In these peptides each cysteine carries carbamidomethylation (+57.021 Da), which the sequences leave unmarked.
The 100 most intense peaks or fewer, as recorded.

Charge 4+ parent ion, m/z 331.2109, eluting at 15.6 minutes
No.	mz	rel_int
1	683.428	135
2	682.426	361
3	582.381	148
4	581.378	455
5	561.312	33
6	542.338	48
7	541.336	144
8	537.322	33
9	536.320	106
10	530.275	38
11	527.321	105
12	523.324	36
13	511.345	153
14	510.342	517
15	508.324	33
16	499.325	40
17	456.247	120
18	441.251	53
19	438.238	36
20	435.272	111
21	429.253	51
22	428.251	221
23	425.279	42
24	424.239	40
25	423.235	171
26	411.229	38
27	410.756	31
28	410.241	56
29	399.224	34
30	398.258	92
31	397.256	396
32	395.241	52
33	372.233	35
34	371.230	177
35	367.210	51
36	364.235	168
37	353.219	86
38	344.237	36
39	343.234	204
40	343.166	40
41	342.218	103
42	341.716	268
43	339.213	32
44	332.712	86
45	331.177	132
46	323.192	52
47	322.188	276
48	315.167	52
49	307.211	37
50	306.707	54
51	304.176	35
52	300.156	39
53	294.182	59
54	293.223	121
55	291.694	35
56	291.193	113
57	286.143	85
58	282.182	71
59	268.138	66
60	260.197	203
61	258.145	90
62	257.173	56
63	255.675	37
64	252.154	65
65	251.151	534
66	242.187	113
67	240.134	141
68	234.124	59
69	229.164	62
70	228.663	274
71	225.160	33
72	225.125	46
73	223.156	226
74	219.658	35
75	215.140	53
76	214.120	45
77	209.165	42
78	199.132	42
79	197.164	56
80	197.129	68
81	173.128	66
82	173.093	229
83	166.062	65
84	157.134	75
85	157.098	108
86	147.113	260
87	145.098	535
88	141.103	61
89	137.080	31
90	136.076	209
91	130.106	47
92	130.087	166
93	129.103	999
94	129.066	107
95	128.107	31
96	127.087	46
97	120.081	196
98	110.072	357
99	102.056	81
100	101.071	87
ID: LKELGVTAIHIK (confidence 98%)
Modified residues: none
Monoisotopic mass: 1320.8129 Da
Error: +1.2 ppm
Matched intensity: 59%
Cleavages seen: 9 of 11
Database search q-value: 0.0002
Species: Plasmodium falciparum
Order taken from the database: L1-K2, L4-G5
Annotation: 147.113 y1; 260.197 y2; 397.256 y3; 199.132 y3(2+); 510.342 y4; 255.675 y4(2+); 581.378 y5; 291.193 y5(2+); 682.426 y6; 341.716 y6(2+); 242.187 b2; 371.230 b3; 541.336 b5; 129.103 y1-H2O; 130.087 y1-NH3; 410.756 y8-H2O(2+); 225.160 b2-NH3; 353.219 b3-H2O; 523.324 b5-H2O; 343.234 a3; 240.134 internal GVT-H2O; 258.145 internal GVT; 300.156 internal ELG; 322.188 internal AIH; 364.235 internal IHI; 399.224 internal ELGV; 423.235 internal TAIH; 428.251 internal KELG; 435.272 internal AIHI; 102.056 immonium E; 110.072 immonium H; 130.106 y1-H2O M+1; 291.694 y5(2+) M+1; 323.192 internal AIH M+1; 342.218 y6(2+) M+1; 344.237 a3 M+1; 372.233 b3 M+1; 398.258 y3 M+1; 424.239 internal TAIH M+1; 429.253 internal KELG M+1; 511.345 y4 M+1; 542.338 b5 M+1; 582.381 y5 M+1; 683.428 y6 M+1

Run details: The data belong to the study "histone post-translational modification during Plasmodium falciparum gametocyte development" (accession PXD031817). The analysed material came from Plasmodium falciparum 3D7. Sample details: strain: 3D7; material: gametocytes; extract: acid-extracted histones, in-gel digest. Proteolysis: trypsin. Measurements were performed with Q Exactive Plus as the instrument.